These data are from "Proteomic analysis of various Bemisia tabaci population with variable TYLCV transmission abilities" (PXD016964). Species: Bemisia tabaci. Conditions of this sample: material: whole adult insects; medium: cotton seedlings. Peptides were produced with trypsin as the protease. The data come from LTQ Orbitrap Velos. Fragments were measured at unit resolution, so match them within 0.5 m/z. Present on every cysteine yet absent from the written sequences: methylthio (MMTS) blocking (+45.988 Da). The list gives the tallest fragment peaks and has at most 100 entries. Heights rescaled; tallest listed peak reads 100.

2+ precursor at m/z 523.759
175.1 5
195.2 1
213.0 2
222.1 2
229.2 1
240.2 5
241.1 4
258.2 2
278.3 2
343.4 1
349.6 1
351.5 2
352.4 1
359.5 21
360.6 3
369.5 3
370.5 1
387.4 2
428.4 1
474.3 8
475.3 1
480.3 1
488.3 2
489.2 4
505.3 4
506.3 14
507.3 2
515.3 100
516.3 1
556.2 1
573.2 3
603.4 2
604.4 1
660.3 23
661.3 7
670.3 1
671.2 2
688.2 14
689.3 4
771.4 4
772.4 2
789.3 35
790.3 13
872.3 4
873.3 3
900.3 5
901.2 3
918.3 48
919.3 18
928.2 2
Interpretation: KEEGEDAIR (99%)
Chemical formula: C42H71N13O18
Monoisotopic mass: 1045.5040 Da
Intensity explained: 54%
Cleavages seen: 7 of 8
Protein match: RNA-binding protein lark (BEMITA_LOCUS11338, A0A9P0F5J6)
Location: 54-62
Order not fixed by the main ion series: A7-I8
Annotated peaks: 175.1 y1 | 474.3 y4 | 603.4 y5 | 660.3 y6 | 789.3 y7 | 918.3 y8 | 258.2 b2 | 573.2 b5 | 688.2 b6 | 872.3 b8 | 771.4 y7-H2O | 900.3 y8-H2O | 240.2 b2-H2O | 670.3 b6-H2O | 671.2 b6-NH3 | 475.3 y4 isotope | 604.4 y5 isotope | 661.3 y6 isotope | 689.3 b6 isotope | 790.3 y7 isotope | 873.3 b8 isotope | 901.2 y8-H2O isotope | 919.3 y8 isotope